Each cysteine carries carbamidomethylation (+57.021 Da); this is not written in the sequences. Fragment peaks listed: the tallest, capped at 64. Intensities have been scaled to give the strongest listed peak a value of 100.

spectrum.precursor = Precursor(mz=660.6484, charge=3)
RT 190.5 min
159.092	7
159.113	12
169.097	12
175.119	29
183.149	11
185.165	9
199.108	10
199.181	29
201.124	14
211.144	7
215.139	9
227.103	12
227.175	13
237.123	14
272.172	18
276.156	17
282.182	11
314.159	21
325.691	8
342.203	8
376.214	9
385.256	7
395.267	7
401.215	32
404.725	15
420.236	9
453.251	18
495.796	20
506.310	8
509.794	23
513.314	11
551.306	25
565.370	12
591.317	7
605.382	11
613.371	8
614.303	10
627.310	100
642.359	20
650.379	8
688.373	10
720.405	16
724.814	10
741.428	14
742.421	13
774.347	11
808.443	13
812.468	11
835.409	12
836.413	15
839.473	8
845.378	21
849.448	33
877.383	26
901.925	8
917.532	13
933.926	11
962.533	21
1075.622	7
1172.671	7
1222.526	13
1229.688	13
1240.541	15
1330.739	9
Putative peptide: ILDLM[+15.9949]DAVDESIPEPER with a sodium ion in place of a proton (+21.982 Da); the site is not settled
Conf.: low, 40%
Not ruled out: none
Peak annotations:
175.119 → y1
199.181 → a2
227.175 → b2
314.159 → y5^2+
342.203 → b3
401.215 → y3
627.310 → y5
845.378 → y15-CH4SO^2+
877.383 → y15^2+
901.925 → y16-CH4SO^2+
933.926 → y16^2+
1222.526 → b11-H2O
1240.541 → b11

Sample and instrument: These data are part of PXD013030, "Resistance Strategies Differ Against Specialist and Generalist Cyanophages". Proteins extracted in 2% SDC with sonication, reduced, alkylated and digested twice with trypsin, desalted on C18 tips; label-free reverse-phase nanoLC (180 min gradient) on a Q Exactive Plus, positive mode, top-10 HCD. Conditions of this sample: organism: Synechococcus; treatment: cyanophage infection. Proteins were cut into peptides with trypsin. Method used for fragmentation: HCD.